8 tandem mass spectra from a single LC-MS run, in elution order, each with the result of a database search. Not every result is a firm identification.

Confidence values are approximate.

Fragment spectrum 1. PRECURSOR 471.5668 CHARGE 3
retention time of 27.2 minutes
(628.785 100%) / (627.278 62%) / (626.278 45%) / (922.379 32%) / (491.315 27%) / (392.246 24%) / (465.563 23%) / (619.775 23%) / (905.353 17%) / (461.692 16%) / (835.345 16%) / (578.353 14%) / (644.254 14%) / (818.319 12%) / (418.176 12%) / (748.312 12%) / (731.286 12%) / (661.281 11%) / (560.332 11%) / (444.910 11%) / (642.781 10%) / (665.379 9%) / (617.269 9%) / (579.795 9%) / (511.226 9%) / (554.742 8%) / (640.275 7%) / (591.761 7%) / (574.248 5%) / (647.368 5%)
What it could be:
- (+304.21)-SVSSSSY(+79.97)RR (99%)
Theoretical neutral mass: 1411.6781 Da | Cleavages seen: 6 of 8 | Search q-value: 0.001 | From protein: Vimentin (VIM, P08670)
Annotation:
y(7): 922.379
b(2): 491.315
b(1): 392.246
parent-H2O^3+: 465.563
y(7)-NH3: 905.353
y(7)^2+: 461.692
y(6): 835.345
y(4)-NH3: 644.254
y(6)-NH3: 818.319
y(6)^2+: 418.176
y(5): 748.312
y(5)-NH3: 731.286
y(4): 661.281
b(3)-H2O: 560.332
b(4): 665.379
y(8)^2+: 511.226
y(3): 574.248
b(4)-H2O: 647.368

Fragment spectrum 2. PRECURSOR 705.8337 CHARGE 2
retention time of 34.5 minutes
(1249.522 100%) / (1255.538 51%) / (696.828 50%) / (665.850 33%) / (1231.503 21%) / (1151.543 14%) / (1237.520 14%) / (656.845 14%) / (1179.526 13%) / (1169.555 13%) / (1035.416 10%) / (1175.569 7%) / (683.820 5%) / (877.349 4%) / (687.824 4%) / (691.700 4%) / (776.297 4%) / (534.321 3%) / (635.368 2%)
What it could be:
- (+304.21)-AGTTATY(+79.97)EGR (90%)
Theoretical neutral mass: 1409.6513 Da | Cleavages seen: 4 of 9 | From protein: Plakophilin-2 (PKP2, Q99959)
Annotation:
parent-H2O^2+: 696.828
parent-H3PO4^2+: 656.845
b(8): 1179.526
y(9): 1035.416
y(7): 877.349
y(6): 776.297
b(3): 534.321
b(4): 635.368

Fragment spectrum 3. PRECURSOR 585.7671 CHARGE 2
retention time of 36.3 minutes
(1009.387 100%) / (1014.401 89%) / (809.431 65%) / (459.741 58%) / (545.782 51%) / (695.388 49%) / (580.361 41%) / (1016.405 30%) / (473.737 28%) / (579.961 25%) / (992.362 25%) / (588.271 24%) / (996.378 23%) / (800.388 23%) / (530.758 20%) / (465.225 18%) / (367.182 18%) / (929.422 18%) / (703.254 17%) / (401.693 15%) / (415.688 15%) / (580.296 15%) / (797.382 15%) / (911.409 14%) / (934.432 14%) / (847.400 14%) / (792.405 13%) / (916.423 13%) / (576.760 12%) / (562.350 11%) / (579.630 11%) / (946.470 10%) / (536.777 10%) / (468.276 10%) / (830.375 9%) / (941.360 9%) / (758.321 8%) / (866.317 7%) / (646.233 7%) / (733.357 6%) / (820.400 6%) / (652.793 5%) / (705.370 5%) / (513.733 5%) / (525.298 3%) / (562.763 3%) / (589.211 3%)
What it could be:
- (+304.21)-YGGGGY(+79.97)GR (90%)
Theoretical neutral mass: 1169.5191 Da | Cleavages seen: 3 of 7 | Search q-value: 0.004 | From protein: Serine/arginine-rich splicing factor 2 (SRSF2, Q01130)
Annotation:
y(7): 703.254
parent-H2O^2+: 576.760
parent-H3PO4^2+: 536.777
b(1): 468.276
y(6): 646.233
b(2): 525.298
y(5): 589.211

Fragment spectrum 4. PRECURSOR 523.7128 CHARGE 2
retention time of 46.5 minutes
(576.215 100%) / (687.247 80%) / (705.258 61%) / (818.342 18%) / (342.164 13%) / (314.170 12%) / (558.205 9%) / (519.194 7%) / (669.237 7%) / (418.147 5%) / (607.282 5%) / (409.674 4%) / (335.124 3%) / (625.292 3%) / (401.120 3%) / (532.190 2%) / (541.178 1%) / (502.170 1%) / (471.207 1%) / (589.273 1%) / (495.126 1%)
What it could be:
- (+42.01)-GEIEGTY(+79.97)R (99%)
Theoretical neutral mass: 1045.4118 Da | Cleavages seen: 5 of 7 | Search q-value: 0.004 | From protein: FERM, ARHGEF and pleckstrin domain-containing protein 2 (FARP2, O94887)
Annotation:
y(4): 576.215
y(5)-H2O: 687.247
y(5): 705.258
y(6): 818.342
b(3): 342.164
a(3): 314.170
y(4)-H2O: 558.205
y(3): 519.194
y(2): 418.147
y(6)^2+: 409.674
y(2)-NH3: 401.120
y(3)-NH3: 502.170
b(4): 471.207

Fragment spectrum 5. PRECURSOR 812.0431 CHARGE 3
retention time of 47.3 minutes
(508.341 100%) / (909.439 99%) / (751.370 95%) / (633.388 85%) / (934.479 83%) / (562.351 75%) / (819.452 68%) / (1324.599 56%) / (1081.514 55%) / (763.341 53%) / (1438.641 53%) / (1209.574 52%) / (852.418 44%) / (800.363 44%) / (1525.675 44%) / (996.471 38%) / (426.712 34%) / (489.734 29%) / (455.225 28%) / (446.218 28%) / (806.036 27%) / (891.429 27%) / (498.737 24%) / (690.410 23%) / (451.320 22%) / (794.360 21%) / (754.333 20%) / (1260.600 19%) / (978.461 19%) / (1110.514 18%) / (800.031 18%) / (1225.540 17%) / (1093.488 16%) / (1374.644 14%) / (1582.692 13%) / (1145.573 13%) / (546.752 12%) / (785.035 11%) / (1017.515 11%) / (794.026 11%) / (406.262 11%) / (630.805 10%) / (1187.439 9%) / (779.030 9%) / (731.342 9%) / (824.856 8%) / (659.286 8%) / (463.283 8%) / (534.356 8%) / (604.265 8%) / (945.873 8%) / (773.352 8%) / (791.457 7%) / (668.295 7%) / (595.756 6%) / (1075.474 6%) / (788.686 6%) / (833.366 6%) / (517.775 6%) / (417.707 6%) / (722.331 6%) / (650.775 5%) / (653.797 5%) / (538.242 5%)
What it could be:
- (+304.21)-TGVAGEDM(+15.99)QDNSGTY(+79.97)GK(+304.21) (99%)
Theoretical neutral mass: 2433.1016 Da | Cleavages seen: 16 of 16 | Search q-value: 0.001 | From protein: Protein kinase C delta type (PRKCD, Q05655)
Annotation:
y(2): 508.341
y(5): 909.439
y(3): 751.370
b(4): 633.388
b(7): 934.479
b(3): 562.351
b(6): 819.452
b(10): 1324.599
b(8): 1081.514
b(11): 1438.641
b(9): 1209.574
y(4): 852.418
b(12): 1525.675
y(6): 996.471
y(4)^2+: 426.712
y(6)-H2O^2+: 489.734
y(5)^2+: 455.225
y(5)-H2O^2+: 446.218
parent-H2O^3+: 806.036
y(5)-H2O: 891.429
y(6)^2+: 498.737
b(5): 690.410
y(1): 451.320
b(10)-CH4SO: 1260.600
y(6)-H2O: 978.461
y(7): 1110.514
y(8): 1225.540
y(7)-NH3: 1093.488
b(11)-CH4SO: 1374.644
b(13): 1582.692
b(9)-CH4SO: 1145.573
y(7)-H2O^2+: 546.752
b(8)-CH4SO: 1017.515
b(1): 406.262
b(2): 463.283
a(3): 534.356
y(8)-H2O^2+: 604.265
a(6): 791.457
y(9)-H2O^2+: 668.295
y(4)-H2O^2+: 417.707

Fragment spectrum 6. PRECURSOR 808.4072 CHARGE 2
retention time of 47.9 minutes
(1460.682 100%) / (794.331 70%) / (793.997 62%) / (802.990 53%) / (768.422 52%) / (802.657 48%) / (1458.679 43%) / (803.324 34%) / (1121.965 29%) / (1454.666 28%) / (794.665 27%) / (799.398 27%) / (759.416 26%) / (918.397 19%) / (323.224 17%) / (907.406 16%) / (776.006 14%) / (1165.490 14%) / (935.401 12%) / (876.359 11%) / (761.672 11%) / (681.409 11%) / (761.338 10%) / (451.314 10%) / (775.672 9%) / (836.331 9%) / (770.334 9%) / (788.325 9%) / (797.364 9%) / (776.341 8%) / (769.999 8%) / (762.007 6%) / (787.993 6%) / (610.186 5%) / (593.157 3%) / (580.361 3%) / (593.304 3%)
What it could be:
- (+304.21)-C(+57.02)QY(+79.97)VTEK(+304.21) (90%)
Theoretical neutral mass: 1614.7974 Da | Cleavages seen: 5 of 6 | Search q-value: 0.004
Annotation:
parent-H2O^2+: 799.398
parent-H3PO4^2+: 759.416
a(4): 907.406
b(6): 1165.490
b(4): 935.401
y(3): 681.409
b(3): 836.331
y(2): 580.361
b(2): 593.304

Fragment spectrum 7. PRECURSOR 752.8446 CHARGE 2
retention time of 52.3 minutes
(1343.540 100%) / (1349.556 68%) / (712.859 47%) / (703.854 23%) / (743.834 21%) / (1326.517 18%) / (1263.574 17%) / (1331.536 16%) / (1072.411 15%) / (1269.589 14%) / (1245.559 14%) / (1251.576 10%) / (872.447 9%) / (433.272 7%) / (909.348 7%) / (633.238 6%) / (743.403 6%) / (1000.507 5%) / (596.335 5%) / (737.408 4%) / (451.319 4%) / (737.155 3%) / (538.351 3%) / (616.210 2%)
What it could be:
- (+304.21)-QYFEQY(+79.97)SR (98%)
Theoretical neutral mass: 1503.6720 Da | Cleavages seen: 5 of 7 | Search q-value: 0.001 | From protein: Tight junction protein 1 (TJP1, Q07157)
Annotation:
parent-H3PO4^2+: 703.854
parent-H2O^2+: 743.834
y(7): 1072.411
b(4): 872.447
b(1): 433.272
y(6): 909.348
y(4): 633.238
b(3): 743.403
b(5): 1000.507
b(2): 596.335
y(4)-NH3: 616.210

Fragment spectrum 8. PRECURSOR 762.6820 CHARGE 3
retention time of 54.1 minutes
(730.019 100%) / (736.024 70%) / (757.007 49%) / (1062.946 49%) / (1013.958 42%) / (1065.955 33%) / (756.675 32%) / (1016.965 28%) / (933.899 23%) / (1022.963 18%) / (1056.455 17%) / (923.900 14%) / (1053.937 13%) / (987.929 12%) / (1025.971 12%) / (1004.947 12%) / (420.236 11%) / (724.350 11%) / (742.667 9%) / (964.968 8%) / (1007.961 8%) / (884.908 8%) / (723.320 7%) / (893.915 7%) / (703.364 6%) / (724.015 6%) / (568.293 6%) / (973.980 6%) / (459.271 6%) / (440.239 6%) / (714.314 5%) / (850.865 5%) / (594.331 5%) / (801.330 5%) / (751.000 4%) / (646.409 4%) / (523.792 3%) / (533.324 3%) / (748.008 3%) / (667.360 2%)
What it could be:
- (+304.21)-DILDREYY(+79.97)S(+79.97)VQQHR (40%)
- (+304.21)-DILDREY(+79.97)YS(+79.97)VQQHR (30%)
- (+304.21)-DILDREY(+79.97)Y(+79.97)SVQQHR (25%)
The site of the modification is ambiguous.
From protein: Macrophage-stimulating protein receptor (MST1R, Q04912)
Annotation for the first candidate:
parent-H3PO4^3+: 730.019
parent-NH3^3+: 757.007
parent-H2O^3+: 756.675
y(13)^2+: 933.899
b(13)^2+: 1056.455
b(11)^2+: 923.900
b(12)^2+: 987.929
b(1): 420.236
y(13)-H3PO4^2+: 884.908
y(4): 568.293
b(5)^2+: 459.271
y(3): 440.239
y(10)-H3PO4^2+: 714.314
b(10)-H2O^2+: 850.865
b(9)-H2O^2+: 801.330
b(3): 646.409
b(6)^2+: 523.792
b(2): 533.324
y(5): 667.360

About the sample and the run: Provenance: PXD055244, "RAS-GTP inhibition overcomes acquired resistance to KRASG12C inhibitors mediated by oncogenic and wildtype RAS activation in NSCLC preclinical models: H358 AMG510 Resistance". Species: Homo sapiens. The sample: strain: NCI-H358; material: cells; mixed: parental and AMG510-resistant cells, untreated or AMG510-treated, 3 replicates each. Cleaved with trypsin. Mass spectrometer used: Q Exactive.